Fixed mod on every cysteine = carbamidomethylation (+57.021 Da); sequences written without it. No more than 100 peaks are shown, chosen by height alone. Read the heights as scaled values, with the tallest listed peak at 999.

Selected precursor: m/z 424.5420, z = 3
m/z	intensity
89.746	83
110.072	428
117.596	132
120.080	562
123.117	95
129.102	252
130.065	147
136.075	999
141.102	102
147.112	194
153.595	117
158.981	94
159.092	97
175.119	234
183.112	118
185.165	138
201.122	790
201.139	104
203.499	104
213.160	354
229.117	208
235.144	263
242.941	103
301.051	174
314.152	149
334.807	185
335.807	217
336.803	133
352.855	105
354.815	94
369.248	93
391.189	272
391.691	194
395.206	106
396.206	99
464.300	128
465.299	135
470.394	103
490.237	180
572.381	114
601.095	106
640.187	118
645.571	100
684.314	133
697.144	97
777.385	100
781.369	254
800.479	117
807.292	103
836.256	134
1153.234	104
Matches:
1. DLYVPGHWER (prob. 0.99)
PTMs: none; Monoisotopic mass: 1270.6095 Da; Mass error: -4.2 ppm; Protein match: Putative P-loop guanosine triphosphatase, CobW-like (NITMOv2_3444, A0A0K2GFW2); Residues whose order the peaks leave open: D1-L2, Y3-V4, W8-E9
Annotation: 175.119 -> y1, 490.237 -> y3, 314.152 -> y4++, 684.314 -> y5, 781.369 -> y6, 391.189 -> y6++, 229.117 -> b2, 201.122 -> a2, 110.072 -> imm H, 136.075 -> imm Y, 159.092 -> imm W, 391.691 -> y6++ 13C

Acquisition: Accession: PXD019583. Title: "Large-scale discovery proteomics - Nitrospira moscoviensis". In terms of species, the sample is from Nitrospira moscoviensis. The sample: run type: fraction series; strain: M-1; genome: NZ_CP011801.1; material: cells; medium: NOB mineral salts medium with nitrite; setting: membrane bioreactor, steady state; extract: soluble protein fraction, high pH reversed-phase fractionated; fraction: high pH fraction 8. Digest: trypsin. The data come from Q Exactive.